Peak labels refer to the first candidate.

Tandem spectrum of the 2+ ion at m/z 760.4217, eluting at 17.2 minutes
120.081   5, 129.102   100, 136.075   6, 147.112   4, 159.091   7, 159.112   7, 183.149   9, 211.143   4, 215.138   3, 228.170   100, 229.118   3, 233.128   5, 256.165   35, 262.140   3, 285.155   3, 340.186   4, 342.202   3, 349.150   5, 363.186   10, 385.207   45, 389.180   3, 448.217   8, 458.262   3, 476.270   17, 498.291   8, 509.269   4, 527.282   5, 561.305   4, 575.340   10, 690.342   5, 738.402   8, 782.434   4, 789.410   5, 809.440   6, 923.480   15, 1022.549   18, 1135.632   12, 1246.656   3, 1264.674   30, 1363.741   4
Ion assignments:
* 147.112 = y1
* 262.140 = y2
* 363.186 = y3
* 476.270 = y4
* 575.340 = y5
* 738.402 = y6
* 809.440 = y7
* 923.480 = y8
* 1022.549 = y9
* 1135.632 = y10
* 1264.674 = y11
* 1363.741 = y12
* 256.165 = b2
* 385.207 = b3
* 498.291 = b4
* 782.434 = b7
* 458.262 = y4-18
* 1246.656 = y11-18
* 129.102 = a1
* 228.170 = a2
* 215.138 = LT internal
* 229.118 = VE internal
* 285.155 = VNA internal
* 342.202 = VEI internal
* 349.150 = NAY internal
* 448.217 = VNAY internal
* 136.075 = imm Y
Candidate sequences:
- (cam)-VVEIVNAYVLTDK (fairly confident, 85%)
Mods: carbamidomethylation on the N-terminus
Formula: C69H114N16O22
Theoretical neutral mass: 1518.8294 Da
Precursor error: -0.3 ppm
Backbone bonds with an ion: 12 of 12
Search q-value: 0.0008
Protein: Major vault protein alpha (mvpA, P34118)
Protein's organism: Dictyostelium discoideum
Measured neutral mass: 1518.829 Da
Order not fixed by the main ion series: none

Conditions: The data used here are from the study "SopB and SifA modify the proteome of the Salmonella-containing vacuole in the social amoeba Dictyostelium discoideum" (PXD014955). Species listed for the study: Dictyostelium discoideum and Salmonella enterica subsp. enterica serovar Typhimurium str. 14028S. Conditions of this sample: fraction: gel slice 3. The digestion used trypsin. Precursors were fragmented using HCD; instrument: Q Exactive.